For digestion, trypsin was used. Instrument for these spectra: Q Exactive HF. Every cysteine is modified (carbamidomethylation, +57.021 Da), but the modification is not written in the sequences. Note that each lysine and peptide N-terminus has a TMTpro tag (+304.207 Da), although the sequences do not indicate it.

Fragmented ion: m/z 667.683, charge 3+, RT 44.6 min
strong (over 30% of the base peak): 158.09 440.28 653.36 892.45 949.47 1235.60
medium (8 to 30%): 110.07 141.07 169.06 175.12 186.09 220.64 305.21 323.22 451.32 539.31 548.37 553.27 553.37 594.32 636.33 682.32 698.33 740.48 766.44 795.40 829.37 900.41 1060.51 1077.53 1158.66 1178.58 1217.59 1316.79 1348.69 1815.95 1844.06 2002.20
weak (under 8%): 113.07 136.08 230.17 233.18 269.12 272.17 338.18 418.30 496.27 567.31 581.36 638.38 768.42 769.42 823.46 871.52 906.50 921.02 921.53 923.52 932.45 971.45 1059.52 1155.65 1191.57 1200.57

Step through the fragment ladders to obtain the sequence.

The neutral mass calculated from the precursor m/z 667.683 and charge 3+ is 2000.027 Da.

y series (read from the C-terminus; start 19.018, water plus a proton):
y1 175.12: +156.10 = R
y2 338.18: +163.06 = Y
y4 553.27: +215.09 = a gap (could be N + T, or Q + S, in either order)
y5 682.32: +129.05 = E
y6 795.40: +113.08 = L/I
y7 892.45: +97.05 = P
y8 949.47: +57.02 = G
y9 1077.53: +128.06 = Q
y10 1178.58: +101.05 = T
y11 1235.60: +57.02 = G
y12 1348.69: +113.09 = L/I
Step from the last y ion to MH+: 652.34 = unidentified residues

Reading the b ions from the N-terminus, with a proton (1.007) as the start:
b? 653.36: +652.35 = unidentified residues
b? 766.44: +113.08 = L/I
b? 823.46: +57.02 = G

Result: [652.35]LGTQGPLE[215.09]YR, incomplete where a mass is shown. Each L may be isoleucine.

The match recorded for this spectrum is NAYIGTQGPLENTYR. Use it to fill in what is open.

- [TMTpro]-NAY: calculated 652.351, observed 652.35
- NT: calculated 215.091, observed 215.09
Calculated mass 2000.029 Da; observed 2000.027 Da.

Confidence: confident
Assignments:
* 136.08 = imm(Y)
* 158.09 = y1-NH3+
* 175.12 = y1+
* 186.09 = int QG
* 305.21 = whole tag
* 338.18 = y2+
* 553.27 = y4+
* 636.33 = b3-NH3+
* 653.36 = b3+
* 682.32 = y5+
* 766.44 = b4+
* 795.40 = y6+
* 823.46 = b5+
* 892.45 = y7+
* 906.50 = b6-H2O+
* 932.45 = y8-NH3+
* 949.47 = y8+
* 1059.52 = y9-H2O+
* 1060.51 = y9-NH3+
* 1077.53 = y9+
* 1178.58 = y10+
* 1217.59 = y11-H2O+
* 1235.60 = y11+
* 1348.69 = y12+